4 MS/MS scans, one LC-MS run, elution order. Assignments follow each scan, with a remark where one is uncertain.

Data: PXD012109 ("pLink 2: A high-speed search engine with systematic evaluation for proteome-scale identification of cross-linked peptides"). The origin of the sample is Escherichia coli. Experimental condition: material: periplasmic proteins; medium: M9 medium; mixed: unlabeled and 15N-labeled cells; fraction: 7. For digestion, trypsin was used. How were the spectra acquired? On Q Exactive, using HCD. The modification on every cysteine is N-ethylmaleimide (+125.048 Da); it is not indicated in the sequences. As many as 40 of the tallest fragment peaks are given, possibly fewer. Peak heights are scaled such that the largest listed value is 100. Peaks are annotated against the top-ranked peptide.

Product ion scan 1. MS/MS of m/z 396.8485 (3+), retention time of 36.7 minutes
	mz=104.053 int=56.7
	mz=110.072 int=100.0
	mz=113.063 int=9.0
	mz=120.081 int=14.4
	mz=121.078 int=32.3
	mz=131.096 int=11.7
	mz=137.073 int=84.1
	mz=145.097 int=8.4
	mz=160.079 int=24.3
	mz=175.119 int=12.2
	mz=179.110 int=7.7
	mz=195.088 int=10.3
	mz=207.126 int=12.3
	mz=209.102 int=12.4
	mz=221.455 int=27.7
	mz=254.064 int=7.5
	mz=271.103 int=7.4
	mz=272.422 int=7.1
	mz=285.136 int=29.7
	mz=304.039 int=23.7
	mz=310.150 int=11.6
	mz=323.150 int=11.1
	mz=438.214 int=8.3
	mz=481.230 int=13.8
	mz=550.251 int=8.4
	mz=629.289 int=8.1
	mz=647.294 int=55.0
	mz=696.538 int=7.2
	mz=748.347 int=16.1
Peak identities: 104.053 imm. M, 110.072 imm. H, 120.081 imm. F, 175.119 y1, 209.102 int AH, 310.150 int TAH, 550.251 y3, 629.289 y4-18, 647.294 y4, 748.347 y5
ID: MTAHTPCFR - 85%
Modifications: only the fixed ones
Monoisotopic mass: 1187.5216 Da
Error: +1.8 ppm
Precursor neutral mass: 1187.524 Da

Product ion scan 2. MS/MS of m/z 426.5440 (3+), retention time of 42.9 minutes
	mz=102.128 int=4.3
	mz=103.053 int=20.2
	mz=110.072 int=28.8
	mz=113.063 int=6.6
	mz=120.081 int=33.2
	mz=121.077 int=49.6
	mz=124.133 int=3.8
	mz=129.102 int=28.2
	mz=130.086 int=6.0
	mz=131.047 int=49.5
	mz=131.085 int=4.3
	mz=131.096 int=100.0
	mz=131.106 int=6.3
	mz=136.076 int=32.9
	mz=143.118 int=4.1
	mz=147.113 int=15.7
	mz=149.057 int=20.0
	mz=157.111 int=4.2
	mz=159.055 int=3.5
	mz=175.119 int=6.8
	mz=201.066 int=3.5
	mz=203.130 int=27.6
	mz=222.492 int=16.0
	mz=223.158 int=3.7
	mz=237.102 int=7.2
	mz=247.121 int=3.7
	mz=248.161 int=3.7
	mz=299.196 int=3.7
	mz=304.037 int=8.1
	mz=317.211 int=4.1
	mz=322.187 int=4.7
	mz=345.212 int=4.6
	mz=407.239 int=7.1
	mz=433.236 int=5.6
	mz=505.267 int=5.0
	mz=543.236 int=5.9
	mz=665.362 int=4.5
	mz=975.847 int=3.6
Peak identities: -
ID: no peptide assigned
Precursor neutral mass: 1276.610 Da

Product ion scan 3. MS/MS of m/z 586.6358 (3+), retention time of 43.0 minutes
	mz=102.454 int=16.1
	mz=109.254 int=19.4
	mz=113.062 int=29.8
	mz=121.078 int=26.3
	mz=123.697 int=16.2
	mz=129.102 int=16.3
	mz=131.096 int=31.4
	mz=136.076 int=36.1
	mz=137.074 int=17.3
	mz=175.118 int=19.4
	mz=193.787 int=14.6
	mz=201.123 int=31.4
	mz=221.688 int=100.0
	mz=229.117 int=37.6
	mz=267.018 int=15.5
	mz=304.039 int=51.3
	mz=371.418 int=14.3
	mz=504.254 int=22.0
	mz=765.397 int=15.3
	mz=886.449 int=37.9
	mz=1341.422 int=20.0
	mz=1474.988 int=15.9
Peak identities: 175.118 y1, 201.123 a2, 229.117 b2, 504.254 y4, 765.397 y13^2+, 886.449 y8
ID: LDSITWRPVADNNTR - 85%
Modifications: none
Monoisotopic mass: 1756.8856 Da
Error: -0.0 ppm
Precursor neutral mass: 1756.886 Da

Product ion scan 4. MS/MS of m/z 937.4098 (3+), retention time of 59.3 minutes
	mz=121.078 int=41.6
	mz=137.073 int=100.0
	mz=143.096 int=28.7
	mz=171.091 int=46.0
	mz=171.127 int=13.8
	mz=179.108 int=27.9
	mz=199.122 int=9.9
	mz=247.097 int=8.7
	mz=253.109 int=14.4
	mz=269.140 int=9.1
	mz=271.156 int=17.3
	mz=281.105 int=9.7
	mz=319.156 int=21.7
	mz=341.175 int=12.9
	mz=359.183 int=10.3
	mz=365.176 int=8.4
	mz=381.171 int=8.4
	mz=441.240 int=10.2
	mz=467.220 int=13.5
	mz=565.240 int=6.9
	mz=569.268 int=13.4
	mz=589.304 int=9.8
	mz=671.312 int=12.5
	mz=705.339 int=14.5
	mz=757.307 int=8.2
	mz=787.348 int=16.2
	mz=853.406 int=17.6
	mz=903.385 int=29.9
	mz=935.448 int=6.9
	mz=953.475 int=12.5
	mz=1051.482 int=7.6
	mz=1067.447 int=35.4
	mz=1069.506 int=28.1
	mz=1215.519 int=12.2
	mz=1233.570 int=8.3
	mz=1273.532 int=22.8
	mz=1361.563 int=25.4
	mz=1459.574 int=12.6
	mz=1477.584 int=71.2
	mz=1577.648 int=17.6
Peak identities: -
ID: no peptide assigned
Precursor neutral mass: 2809.208 Da